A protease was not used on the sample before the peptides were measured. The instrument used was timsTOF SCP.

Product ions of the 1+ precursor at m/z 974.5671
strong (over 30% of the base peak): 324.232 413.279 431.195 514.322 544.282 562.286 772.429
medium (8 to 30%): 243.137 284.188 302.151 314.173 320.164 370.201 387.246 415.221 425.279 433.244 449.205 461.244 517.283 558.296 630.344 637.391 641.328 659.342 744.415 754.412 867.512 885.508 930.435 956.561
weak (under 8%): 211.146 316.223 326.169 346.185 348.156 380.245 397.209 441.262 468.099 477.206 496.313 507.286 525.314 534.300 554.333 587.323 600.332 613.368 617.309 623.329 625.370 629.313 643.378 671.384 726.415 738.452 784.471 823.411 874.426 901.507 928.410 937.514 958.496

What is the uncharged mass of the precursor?
That works out to 973.560 Da: (m/z − 1.00728) × 1.

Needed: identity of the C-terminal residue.
A (alanine).

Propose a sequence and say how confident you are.
1. IEAFTPLLA | 99%

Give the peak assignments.
y3 at 316.223; y4 at 413.279; y5 at 514.322; b2 at 243.137; b3 at 314.173; b4 at 461.244; b5 at 562.286; b6 at 659.342; b7 at 772.429; b8 at 885.508; y5-18 at 496.313; y6-18 at 643.378; b5-18 at 544.282; b6-18 at 641.328; b7-18 at 754.412; b8-18 at 867.512; a4 at 433.244; a5 at 534.300; p-18 at 956.561; internal-PL at 211.146; internal-AFT-18 at 302.151; internal-AFT at 320.164; internal-PLL at 324.232; internal-EAF at 348.156; internal-TPLL at 425.279; internal-EAFT at 449.205

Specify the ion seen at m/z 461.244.
m/z 461.244 = b4; the first 4 residues (IEAF), charge 1+.

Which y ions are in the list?
y3, y4 and y5.

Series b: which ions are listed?
b2, b3, b4, b5, b6, b7 and b8.

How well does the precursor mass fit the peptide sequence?
Theory gives m/z 974.5557; the error is then +11.7 ppm.